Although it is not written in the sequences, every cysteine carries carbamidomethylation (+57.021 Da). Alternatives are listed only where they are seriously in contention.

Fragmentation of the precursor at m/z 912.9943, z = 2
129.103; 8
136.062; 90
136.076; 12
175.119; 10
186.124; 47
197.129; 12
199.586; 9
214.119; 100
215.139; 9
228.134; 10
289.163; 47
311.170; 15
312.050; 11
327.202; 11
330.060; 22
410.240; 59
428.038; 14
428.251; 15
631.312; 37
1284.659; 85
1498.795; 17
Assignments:
175.119 y1
289.163 y2
631.312 y6
1284.659 y13
1498.795 y15
214.119 b2
327.202 b3
428.251 b4
410.240 b4-H2O
186.124 a2
197.129 int IT-H2O
215.139 int IT
228.134 int AVG
Peptide: NVITIPLSALGDAVGDNR (probable)
Elemental formula: C78H133N23O27
Calculated mass: 1823.9741 Da
Share of listed intensity explained: 72%
Cleavages seen: 7 of 17
From protein: Accessory protein to ABC-type macrolide transport protein MacB (macA, A6T6X6)
Residues: 305-322

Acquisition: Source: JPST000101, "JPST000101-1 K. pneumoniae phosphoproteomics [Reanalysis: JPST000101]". The sample material stems from Klebsiella pneumoniae. Sample details: extract: phosphopeptide enrichment. Proteins were subjected to digestion with trypsin. These spectra were measured on TripleTOF 5600.